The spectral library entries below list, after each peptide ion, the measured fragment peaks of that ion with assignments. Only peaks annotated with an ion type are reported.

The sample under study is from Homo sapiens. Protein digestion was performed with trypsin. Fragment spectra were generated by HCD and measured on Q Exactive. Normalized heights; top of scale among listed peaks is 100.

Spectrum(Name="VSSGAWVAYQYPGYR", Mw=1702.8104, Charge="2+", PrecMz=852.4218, moz=np.array([136.076, 145.061, 158.092, 159.092, 159.112, 169.097, 175.119, 187.108, 193.097, 214.082, 216.098, 221.092, 232.093, 256.130, 258.124, 258.160, 264.134, 286.157, 292.129, 303.130, 313.150, 318.144, 321.155, 331.161, 338.183, 363.166, 384.192, 395.205, 414.214, 475.230, 492.257, 560.285, 570.268, 588.278, 638.292, 655.320, 669.337, 687.347, 758.387, 766.354, 783.379, 946.442, 1000.457, 1017.479, 1099.520, 1116.548, 1302.628, 1373.670, 1430.688, 1517.711]), intensity=np.array([10, 3, 1, 26, 4, 3, 13, 6, 5, 4, 5, 2, 5, 3, 3, 7, 2, 5, 3, 21, 3, 2, 2, 2, 3, 3, 4, 3, 4, 15, 38, 8, 9, 14, 5, 22, 2, 6, 3, 4, 20, 44, 2, 100, 2, 61, 41, 6, 7, 6]), assignment=["immonium Y", "internal SG", "y1-NH3", "immonium W", "a2", "b2-H2O", "y1", "b2", "internal GY-CO", "internal SSG-H2O", "internal SGA", "internal GY", "internal SSG", "b3-H2O", "internal AW", "internal WV-CO", "internal YQ-CO", "internal WV", "internal YQ", "internal SSGA", "b4-H2O", "internal YPG", "y2-NH3", "b4", "y2", "internal AYQ", "b5-H2O", "y3", "internal GAWV", "y4-NH3", "y4", "a6", "b6-H2O", "b6", "y5-NH3", "y5", "b7-H2O", "b7", "b8", "y6-NH3", "y6", "y7", "y8-NH3", "y8", "y9-NH3", "y9", "y10", "y11", "y12", "y13"])
Match probability: 90%